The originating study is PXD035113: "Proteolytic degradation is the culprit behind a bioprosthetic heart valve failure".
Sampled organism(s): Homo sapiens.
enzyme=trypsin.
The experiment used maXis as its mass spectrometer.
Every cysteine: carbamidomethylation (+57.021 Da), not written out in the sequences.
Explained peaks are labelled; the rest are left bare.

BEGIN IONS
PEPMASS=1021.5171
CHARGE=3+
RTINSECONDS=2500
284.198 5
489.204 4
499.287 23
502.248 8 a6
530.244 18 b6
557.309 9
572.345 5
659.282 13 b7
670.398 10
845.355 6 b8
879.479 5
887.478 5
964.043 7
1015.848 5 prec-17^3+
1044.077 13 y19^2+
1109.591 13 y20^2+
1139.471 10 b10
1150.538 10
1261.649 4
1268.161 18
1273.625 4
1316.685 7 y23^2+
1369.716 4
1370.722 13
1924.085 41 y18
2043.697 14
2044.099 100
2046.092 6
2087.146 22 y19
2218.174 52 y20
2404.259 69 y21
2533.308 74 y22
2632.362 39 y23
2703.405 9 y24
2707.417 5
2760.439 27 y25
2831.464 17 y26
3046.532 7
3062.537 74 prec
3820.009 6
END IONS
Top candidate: CAAGAVEWMYPTGALIVNLRPNTFSPAR (0.90)
Monoisotopic mass: 3061.5266 Da
Source protein: Meteorin-like protein (METRNL, Q641Q3)
Organism: Homo sapiens
Measured neutral mass: 3061.529 Da
Probably mixed in: VALICLPPEWYVVPPGTK (2+, m/z 1020.05): 284.198 (b3); 499.287 (y5); 557.309 (b5); 670.398 (b6); 1369.716 (y12)